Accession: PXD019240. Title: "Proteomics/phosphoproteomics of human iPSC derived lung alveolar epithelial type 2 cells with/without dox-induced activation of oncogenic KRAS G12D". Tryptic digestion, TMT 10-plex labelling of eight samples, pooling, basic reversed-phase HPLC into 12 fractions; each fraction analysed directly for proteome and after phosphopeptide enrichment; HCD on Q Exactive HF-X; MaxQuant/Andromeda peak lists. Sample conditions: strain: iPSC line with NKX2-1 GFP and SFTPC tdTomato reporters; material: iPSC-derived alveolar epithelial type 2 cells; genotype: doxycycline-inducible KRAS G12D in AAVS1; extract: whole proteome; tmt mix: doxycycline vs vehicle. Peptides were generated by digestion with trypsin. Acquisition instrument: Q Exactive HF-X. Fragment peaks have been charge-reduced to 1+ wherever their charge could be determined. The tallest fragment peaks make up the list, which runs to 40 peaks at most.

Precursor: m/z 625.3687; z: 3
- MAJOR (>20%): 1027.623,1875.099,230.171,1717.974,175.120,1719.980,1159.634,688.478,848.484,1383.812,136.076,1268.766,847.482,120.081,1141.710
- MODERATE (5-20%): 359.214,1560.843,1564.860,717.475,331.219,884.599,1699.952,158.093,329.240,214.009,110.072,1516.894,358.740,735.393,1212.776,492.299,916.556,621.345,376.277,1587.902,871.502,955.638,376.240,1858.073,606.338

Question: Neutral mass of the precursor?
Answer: From (m/z − 1.00728) × 3 we get 1873.084 Da.

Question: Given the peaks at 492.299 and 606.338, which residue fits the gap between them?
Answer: The interval measures 114.039 and matches asparagine (N), residue mass 114.043.

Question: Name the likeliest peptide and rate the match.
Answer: {"[TMT6plex]-EK[TMT6plex]PVDLQNFGLR": "high"}

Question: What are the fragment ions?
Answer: y1 = 175.120, y4 = 492.299, y5 = 606.338, y7 = 847.482, b1 = 359.214, b2++ = 358.740, b5 = 1027.623, b7 = 1268.766, y1-NH3 = 158.093, a1 = 331.219, a2 = 688.478, immonium F = 120.081, intact tag = 230.171

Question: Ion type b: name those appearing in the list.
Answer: b1, b2, b5 and b7.

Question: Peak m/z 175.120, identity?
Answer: m/z 175.120 is due to y1, that is, the last residue (R), charge 1+.

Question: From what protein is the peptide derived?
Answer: SWI/SNF complex subunit SMARCC1 (SMARCC1, Q92922), residues 591 to 602.

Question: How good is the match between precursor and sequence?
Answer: Against the calculated m/z of 625.3682, the error is +0.8 ppm.